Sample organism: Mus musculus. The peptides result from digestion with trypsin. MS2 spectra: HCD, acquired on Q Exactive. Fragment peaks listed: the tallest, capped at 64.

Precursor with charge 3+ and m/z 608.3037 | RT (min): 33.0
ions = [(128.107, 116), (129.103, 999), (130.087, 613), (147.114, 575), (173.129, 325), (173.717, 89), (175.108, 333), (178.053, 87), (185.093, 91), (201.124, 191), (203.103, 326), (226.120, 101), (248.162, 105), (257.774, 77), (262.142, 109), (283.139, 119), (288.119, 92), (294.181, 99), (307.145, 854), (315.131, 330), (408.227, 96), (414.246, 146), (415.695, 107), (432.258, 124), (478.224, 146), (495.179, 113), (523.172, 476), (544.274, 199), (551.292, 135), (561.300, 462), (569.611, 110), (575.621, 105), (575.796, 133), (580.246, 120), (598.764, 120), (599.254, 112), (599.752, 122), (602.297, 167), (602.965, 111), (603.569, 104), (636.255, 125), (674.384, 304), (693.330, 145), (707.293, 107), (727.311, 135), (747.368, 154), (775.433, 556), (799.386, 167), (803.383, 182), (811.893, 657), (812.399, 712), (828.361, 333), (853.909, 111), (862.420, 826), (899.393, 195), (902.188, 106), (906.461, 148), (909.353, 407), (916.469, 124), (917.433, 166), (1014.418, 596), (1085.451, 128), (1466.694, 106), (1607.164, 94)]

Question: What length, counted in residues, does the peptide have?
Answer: Peptide length = 15 residues.

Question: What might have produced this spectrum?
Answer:
1. VTESRESQMTIEERK (very strong, 99%)

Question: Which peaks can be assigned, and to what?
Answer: 147.114 y1+, 432.258 y3+, 561.300 y4+, 674.384 y5+, 775.433 y6+, 747.368 y12++, 811.893 y13++, 862.420 y14++, 201.124 b2+, 917.433 b8+, 129.103 y1-H2O+, 130.087 y1-NH3+, 414.246 y3-H2O+, 544.274 y4-NH3+, 803.383 y13-NH3++, 853.909 y14-NH3++, 173.129 a2+, 602.297 p-H2O+++, 812.399 y13++ M+1

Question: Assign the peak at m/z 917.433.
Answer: m/z 917.433 = b8+; the first 8 residues (VTESRESQ), charge 1+.

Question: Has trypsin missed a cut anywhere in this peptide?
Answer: Number missed: 2, directly after R5 and R14.

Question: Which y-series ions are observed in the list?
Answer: y1, y3, y4, y5, y6, y12, y13 and y14.